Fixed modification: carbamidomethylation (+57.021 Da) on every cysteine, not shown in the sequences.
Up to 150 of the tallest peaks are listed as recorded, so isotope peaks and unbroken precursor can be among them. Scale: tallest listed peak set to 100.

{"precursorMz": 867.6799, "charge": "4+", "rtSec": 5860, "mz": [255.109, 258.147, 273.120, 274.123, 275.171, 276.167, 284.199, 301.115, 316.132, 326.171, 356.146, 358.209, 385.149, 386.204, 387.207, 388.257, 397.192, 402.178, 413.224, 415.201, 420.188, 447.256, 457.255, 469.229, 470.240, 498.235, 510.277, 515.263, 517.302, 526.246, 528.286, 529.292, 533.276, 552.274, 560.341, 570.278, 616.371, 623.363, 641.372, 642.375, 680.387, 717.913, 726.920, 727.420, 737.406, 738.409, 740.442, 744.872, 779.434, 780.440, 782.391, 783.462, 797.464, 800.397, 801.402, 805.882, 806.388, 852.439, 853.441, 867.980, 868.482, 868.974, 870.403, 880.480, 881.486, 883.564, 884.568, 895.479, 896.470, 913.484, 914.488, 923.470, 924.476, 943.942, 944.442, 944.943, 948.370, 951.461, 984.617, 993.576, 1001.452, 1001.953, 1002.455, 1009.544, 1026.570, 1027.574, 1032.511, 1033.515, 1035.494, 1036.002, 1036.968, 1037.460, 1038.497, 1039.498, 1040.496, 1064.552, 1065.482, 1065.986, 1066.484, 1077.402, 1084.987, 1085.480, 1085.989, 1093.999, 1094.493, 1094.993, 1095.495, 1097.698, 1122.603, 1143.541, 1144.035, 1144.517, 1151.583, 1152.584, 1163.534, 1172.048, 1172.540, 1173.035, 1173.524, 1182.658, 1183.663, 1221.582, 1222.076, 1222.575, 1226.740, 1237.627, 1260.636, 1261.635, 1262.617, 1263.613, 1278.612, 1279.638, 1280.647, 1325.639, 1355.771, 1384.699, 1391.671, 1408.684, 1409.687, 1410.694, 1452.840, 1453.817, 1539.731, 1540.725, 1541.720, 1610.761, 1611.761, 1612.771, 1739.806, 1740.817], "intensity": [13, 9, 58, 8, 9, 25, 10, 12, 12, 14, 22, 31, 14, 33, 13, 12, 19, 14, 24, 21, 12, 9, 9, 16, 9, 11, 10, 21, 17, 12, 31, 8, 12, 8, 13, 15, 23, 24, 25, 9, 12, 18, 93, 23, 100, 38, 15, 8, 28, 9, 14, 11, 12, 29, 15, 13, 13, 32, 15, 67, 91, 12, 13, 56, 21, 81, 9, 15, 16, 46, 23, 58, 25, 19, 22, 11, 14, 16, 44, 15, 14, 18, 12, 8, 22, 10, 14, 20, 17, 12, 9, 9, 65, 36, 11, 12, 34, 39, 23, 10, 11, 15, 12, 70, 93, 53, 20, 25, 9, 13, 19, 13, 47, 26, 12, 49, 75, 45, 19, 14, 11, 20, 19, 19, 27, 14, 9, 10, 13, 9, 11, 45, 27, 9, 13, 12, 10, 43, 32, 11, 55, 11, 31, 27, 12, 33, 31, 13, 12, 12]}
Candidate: ASNLPMSVIIVGVGGADFEAMEQLDADGGPLHTR
Est. probability: 99%
Modified residues: none
Share of listed intensity explained: 62%
Backbone bonds with an ion: 26 of 33
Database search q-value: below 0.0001
From protein: Copine-1 (CPNE1, Q99829)
Protein's organism: Homo sapiens
Interpreted peaks:
  255.11 b(3)-H2O+
  273.12 b(3)+
  274.12 b(3)+ isotope
  276.17 y(2)+
  301.12 internal GGAD
  316.13 internal PMS
  358.21 a(4)+
  386.20 b(4)+
  387.21 b(4)+ isotope
  413.22 y(3)+
  415.20 internal PMSV
  528.29 internal PMSVI
  529.29 internal PMSVI isotope
  623.36 y(5)+
  641.37 internal PMSVII
  642.38 internal PMSVII isotope
  680.39 y(6)+
  737.41 y(7)+
  738.41 y(7)+ isotope
  782.39 b(8)-H2O+
  800.40 b(8)+
  801.40 b(8)+ isotope
  805.88 y(15)++
  806.39 y(15)++ isotope
  852.44 y(8)+
  853.44 y(8)+ isotope
  870.40 y(16)++
  895.48 b(9)-H2O+
  913.48 b(9)+
  914.49 b(9)+ isotope
  923.47 y(9)+
  924.48 y(9)+ isotope
  943.94 y(17)++
  944.44 y(17)++ isotope
  944.94 y(17)++ 2nd isotope
  1001.45 y(18)++
  1001.95 y(18)++ isotope
  1002.46 y(18)++ 2nd isotope
  1009.54 b(10)-NH3+
  1026.57 b(10)+
  1027.57 b(10)+ isotope
  1036.97 y(19)++
  1038.50 y(10)+
  1039.50 y(10)+ isotope
  1040.50 y(10)+ 2nd isotope
  1065.48 y(20)++
  1065.99 y(20)++ isotope
  1066.48 y(20)++ 2nd isotope
  1084.99 y(21)-H2O++
  1085.48 y(21)-H2O++ isotope
  1085.99 y(21)-H2O++ 2nd isotope
  1094.00 y(21)++
  1094.49 y(21)++ isotope
  1094.99 y(21)++ 2nd isotope
  1095.50 y(21)++ 3rd isotope
  1151.58 y(11)+
  1152.58 y(11)+ isotope
  1163.53 y(23)-NH3++
  1172.05 y(23)++
  1172.54 y(23)++ isotope
  1173.04 y(23)++ 2nd isotope
  1182.66 b(12)+
  1183.66 b(12)+ isotope
  1221.58 y(24)++
  1222.08 y(24)++ isotope
  1222.58 y(24)++ 2nd isotope
  1261.64 y(12)-H2O+
  1262.62 y(12)-NH3+
  1263.61 y(12)-NH3+ isotope
  1279.64 y(12)+
  1280.65 y(12)+ isotope
  1325.64 y(26)-H2O++
  1391.67 y(13)-NH3+
  1408.68 y(13)+
  1409.69 y(13)+ isotope
  1410.69 y(13)+ 2nd isotope
  1539.73 y(14)+
  1540.73 y(14)+ isotope
  1541.72 y(14)+ 2nd isotope
  1610.76 y(15)+
  1611.76 y(15)+ isotope
  1612.77 y(15)+ 2nd isotope
  1739.81 y(16)+
  1740.82 y(16)+ isotope
Another precursor seems to contribute: GNFTLPEVAECFDEITYVELQK/3 at m/z 868.08, with y(2)+ 275.17, y(3)+ 388.26, b(4)+ 420.19, y(4)+ 517.30, b(5)+ 533.28, y(5)+ 616.37, y(6)+ 779.43, y(7)+ 880.48, y(9)+ 1122.60, y(10)+ 1237.63, y(11)+ 1384.70

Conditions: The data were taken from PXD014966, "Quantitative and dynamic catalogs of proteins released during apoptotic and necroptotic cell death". The specimen is from Homo sapiens. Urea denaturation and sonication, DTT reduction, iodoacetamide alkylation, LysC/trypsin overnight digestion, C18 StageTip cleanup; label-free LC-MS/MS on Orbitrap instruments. Conditions of this sample: time: 7 h; method: label-free. The proteins underwent trypsin digestion. For these spectra the fragmentation method was HCD.